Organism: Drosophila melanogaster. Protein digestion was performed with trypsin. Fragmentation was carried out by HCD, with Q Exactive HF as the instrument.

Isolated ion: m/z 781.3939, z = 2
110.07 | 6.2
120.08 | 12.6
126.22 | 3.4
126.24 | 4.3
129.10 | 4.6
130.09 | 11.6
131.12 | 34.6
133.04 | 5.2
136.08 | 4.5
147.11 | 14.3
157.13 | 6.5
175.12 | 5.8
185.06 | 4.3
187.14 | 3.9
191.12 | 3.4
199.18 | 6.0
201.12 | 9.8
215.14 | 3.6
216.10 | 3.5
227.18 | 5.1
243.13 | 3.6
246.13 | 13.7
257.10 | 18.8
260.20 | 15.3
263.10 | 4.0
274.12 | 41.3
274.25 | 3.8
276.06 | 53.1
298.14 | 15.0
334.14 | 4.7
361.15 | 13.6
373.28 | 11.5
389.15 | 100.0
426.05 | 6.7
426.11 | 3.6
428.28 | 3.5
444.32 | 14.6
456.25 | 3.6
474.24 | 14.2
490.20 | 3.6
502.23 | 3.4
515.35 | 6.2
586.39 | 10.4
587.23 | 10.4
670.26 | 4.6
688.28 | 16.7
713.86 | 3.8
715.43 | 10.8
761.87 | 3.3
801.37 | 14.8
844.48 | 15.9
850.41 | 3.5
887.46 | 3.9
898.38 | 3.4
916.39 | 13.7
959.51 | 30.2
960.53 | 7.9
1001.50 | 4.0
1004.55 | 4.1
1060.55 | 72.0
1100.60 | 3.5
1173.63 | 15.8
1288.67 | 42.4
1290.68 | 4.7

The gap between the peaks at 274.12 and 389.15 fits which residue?
Delta = 115.03; match: aspartate (D) (residue mass 115.03).

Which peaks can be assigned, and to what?
147.11	y1 +K
260.20	y2 +I
373.28	y3 +I
444.32	y4 +A
515.35	y5 +A
586.39	y6 +A
715.43	y7 +E
844.48	y8 +E
959.51	y9 +D
1060.55	y10 +T
1173.63	y11 +I
1288.67	y12 +D
274.12	b2 +IC[Carbamidomethyl]
389.15	b3 +D
502.23	b4 +I
129.10	y1-H2O
130.09	y1-NH3
246.13	a2
361.15	a3
474.24	a4
187.14	IT-CO internal
199.18	II-CO internal
215.14	IT internal
227.18	II internal
276.06	C[Carbamidomethyl]D internal
133.04	immonium C(cam)

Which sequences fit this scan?
IC[Carbamidomethyl]DITDEEAAAIIK
Posterior probability: 99%
Close rivals: none in contention

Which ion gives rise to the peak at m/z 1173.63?
At m/z 1173.63 the ion is y11, which denotes the last 11 residues (ITDEEAAAIIK), charge 1+.

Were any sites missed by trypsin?
Count: 0.

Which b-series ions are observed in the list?
b2, b3 and b4.